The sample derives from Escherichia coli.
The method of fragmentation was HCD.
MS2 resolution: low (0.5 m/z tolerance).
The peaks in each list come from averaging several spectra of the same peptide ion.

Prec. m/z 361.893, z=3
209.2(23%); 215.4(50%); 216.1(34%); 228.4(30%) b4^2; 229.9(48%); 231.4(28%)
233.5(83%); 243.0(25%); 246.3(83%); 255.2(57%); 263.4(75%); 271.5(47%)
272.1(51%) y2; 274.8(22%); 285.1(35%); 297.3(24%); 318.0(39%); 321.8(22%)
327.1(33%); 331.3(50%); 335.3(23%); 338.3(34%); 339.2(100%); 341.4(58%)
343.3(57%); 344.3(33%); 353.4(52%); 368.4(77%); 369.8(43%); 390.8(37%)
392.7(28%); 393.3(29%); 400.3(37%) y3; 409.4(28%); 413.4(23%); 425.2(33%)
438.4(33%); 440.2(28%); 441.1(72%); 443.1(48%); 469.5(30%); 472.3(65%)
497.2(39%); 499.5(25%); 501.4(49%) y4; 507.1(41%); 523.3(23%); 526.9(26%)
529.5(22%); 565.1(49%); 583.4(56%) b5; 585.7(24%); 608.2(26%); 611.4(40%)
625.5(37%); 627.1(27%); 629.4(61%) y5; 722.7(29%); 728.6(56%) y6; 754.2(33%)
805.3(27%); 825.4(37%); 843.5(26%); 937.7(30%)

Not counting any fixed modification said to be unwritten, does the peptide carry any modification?
No, none to report.

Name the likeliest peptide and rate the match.
#1 KINVQTKPR, probability 99%

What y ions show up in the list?
y2, y3, y4, y5 and y6.

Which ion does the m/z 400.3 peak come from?
The ion at m/z 400.3 is y3, corresponding to the last 3 residues (KPR), charge 1+.